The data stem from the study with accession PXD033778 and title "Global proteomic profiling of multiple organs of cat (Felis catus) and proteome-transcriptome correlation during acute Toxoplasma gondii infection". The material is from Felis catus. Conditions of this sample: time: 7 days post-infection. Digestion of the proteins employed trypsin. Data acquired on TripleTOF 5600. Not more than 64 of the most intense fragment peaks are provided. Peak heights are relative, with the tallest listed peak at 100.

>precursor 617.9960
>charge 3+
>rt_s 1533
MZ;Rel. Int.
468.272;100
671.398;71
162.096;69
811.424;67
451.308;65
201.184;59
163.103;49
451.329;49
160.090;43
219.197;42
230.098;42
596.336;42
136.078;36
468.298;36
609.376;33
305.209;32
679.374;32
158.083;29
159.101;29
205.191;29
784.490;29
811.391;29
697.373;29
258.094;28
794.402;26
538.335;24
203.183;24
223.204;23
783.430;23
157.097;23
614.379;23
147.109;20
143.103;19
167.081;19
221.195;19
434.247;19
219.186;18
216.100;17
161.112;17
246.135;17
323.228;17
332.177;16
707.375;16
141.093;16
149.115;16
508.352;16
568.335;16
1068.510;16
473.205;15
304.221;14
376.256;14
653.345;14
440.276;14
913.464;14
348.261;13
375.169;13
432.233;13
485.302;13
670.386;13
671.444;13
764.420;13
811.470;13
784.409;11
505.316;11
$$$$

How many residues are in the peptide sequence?
Residues: 10.

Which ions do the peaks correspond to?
{"614.38": "y2", "671.40": "y3", "784.49": "y4", "468.27": "b1", "596.34": "b2", "697.37": "b3", "811.42": "b4", "1068.51": "b6", "679.37": "b3-18", "794.40": "b4-17", "440.28": "a1", "568.34": "a2", "783.43": "a4", "136.08": "imm Y", "305.21": "intact tag"}

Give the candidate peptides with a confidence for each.
(itraq8)-YQTNPC(cam)IGYK(itraq8)
ID confidence: very strong, 99%
Could also be: none

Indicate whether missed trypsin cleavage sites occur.
None.

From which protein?
Integrin beta (ITGB5, A0ABI7ZKX3), residues 197 to 206.